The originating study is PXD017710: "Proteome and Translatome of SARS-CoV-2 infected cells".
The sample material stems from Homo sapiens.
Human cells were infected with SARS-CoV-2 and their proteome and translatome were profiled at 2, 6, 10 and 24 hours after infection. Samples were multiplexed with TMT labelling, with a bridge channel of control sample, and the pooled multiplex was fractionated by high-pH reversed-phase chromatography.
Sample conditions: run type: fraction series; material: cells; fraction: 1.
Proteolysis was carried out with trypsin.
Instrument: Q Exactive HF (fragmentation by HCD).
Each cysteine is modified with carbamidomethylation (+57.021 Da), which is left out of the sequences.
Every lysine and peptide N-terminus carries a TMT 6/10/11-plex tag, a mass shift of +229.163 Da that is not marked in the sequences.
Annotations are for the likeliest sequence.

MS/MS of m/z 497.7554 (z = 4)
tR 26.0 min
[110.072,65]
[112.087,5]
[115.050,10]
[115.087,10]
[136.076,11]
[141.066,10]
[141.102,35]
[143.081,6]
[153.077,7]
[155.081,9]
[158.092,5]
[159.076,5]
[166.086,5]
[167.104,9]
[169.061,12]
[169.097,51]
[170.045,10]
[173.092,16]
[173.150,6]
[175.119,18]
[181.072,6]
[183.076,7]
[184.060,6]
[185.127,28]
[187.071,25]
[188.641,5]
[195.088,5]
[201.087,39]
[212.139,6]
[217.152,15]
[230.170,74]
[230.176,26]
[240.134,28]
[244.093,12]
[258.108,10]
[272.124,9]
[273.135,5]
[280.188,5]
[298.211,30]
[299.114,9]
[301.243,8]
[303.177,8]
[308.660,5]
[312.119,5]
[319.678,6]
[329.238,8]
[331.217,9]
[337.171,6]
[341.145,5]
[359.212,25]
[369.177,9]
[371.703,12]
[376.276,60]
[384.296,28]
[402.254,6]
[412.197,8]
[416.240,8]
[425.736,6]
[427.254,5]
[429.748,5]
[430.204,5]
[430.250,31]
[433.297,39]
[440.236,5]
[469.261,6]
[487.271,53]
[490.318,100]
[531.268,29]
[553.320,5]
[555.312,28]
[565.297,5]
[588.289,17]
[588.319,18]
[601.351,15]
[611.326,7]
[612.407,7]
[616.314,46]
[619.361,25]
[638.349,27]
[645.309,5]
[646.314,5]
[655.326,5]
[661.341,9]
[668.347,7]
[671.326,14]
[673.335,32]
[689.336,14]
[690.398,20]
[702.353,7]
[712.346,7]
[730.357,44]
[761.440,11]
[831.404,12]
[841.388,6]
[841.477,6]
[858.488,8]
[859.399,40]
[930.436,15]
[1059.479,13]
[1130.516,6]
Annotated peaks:
internal-GG	115.050
internal-AA-CO	115.087
internal-AP-CO	141.102
internal-AA	143.081
internal-GE-CO	159.076
internal-GE-H2O	169.061
internal-AP	169.097
internal-EA-CO	173.092
internal-EA-H2O	183.076
internal-GE	187.071
y1++	188.641
internal-EA	201.087
y2++	217.152
tag ion	230.170
internal-APA	240.134
internal-GEG	244.093
internal-AGE	258.108
internal-AEA	272.124
a1	331.217
b1	359.212
internal-AEAP	369.177
y1	376.276
a2	402.254
y7++	429.748
b2	430.250
y2	433.297
b3-H2O	469.261
b3	487.271
y3	490.318
a4	588.319
y4-H2O	601.351
b4	616.314
y4	619.361
b5-H2O	655.326
b5	673.335
y5	690.398
b6-H2O	712.346
b6	730.357
y6	761.440
a7	831.404
b7-H2O	841.388
y7	858.488
b7	859.399
b8	930.436
b9	1059.479
b10	1130.516
Best hit: EAGEGGEAEAPAAEGGK 0.99
Mods: only the fixed ones; Bonds covered: 16 of 16; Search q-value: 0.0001; Taxon: Homo sapiens; Measured neutral mass: 1986.992 Da